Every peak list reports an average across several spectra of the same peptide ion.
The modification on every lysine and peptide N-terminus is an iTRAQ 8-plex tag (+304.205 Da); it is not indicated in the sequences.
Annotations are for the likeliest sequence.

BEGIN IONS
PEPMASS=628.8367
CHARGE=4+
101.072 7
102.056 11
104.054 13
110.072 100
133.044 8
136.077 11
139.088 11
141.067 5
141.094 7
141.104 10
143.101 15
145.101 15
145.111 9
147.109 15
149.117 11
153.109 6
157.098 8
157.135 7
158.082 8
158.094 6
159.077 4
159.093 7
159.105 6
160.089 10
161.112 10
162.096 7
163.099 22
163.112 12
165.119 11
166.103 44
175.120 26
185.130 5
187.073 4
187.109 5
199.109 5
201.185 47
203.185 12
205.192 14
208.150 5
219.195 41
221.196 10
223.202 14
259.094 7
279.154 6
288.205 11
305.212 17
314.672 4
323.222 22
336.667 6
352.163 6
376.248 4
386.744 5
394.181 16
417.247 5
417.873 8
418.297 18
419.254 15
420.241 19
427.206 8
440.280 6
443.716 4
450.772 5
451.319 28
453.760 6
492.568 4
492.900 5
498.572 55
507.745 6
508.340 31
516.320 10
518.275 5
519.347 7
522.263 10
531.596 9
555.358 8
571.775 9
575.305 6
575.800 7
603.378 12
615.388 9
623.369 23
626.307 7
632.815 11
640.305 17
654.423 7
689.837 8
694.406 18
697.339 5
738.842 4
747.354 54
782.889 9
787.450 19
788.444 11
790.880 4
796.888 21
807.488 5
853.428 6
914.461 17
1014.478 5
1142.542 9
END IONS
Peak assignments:
y1 451.32
y2 508.34
y3 623.37
y4 694.41
y5 807.49
b1 420.24
b2(2+) 279.15
b3(2+) 336.67
b4(2+) 394.18
b5(2+) 443.72
b6 1014.48
b6(2+) 507.75
b7 1142.54
b7(2+) 571.78
b8(2+) 640.31
b8(3+) 427.21
b9(2+) 689.84
b10(2+) 747.35
b10(3+) 498.57
b11(2+) 796.89
b11(3+) 531.60
b12(2+) 853.43
b10-NH3(2+) 738.84
internal HVD 352.16
imm Q 101.07
imm H 110.07
whole tag 305.21
Best candidate: DHDDVQQHVDVLLADGK
Confidence: 99%
Chemical formula: C94[13C]14H174N30[15N]2O36
From protein: DNA-binding transcriptional dual regulator ModE (modE, P0A9G8)
Protein positions: 139-155
Order taken from the database: none

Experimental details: Sample from Escherichia coli. Fragmentation | HCD.